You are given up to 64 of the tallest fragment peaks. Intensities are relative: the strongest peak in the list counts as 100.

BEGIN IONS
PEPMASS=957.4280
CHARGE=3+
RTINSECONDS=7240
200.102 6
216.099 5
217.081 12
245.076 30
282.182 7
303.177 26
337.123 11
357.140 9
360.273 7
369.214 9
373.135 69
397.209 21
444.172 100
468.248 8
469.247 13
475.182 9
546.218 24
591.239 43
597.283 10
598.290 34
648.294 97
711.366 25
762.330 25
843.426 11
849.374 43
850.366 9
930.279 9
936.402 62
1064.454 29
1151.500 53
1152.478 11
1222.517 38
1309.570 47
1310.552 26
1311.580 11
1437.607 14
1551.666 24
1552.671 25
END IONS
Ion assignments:
m/z 303.177: y2
m/z 648.294: y5
m/z 762.330: y6
m/z 849.374: y7
m/z 936.402: y8
m/z 1064.454: y9
m/z 1151.500: y10
m/z 1222.517: y11
m/z 1309.570: y12
m/z 1437.607: y13
m/z 1551.666: y14
m/z 245.076: b2
m/z 373.135: b3
m/z 444.172: b4
m/z 591.239: b5
m/z 217.081: a2
m/z 200.102: internal QA
m/z 216.099: internal QS
m/z 282.182: internal PAL
m/z 369.214: internal PALS
m/z 1552.671: y14 13C
Likeliest peptide: DEQAFPALSSSSVNQSASQSSNPC(+45.99)VQR [0.99]
Matched intensity: 75%
Bond coverage: 15 of 26
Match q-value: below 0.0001
Protein match: OTU domain-containing protein 4 (OTUD4, Q01804)
Protein's organism: Homo sapiens
Measured neutral mass: 2869.262 Da
Residues the ladder does not order: D1-E2, P6-V13, P23-V25, Q26-R27

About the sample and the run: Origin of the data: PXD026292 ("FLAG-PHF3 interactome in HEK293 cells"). The sample analysed here came from Homo sapiens. Experimental condition: strain: HEK293T; material: cells (anti-FLAG immunoprecipitate); treatment: empty vector control; time: 48 h after transfection; extract: glycine eluate, trypsin digest. The digest was prepared with trypsin. Data were collected with HCD fragmentation on Q Exactive.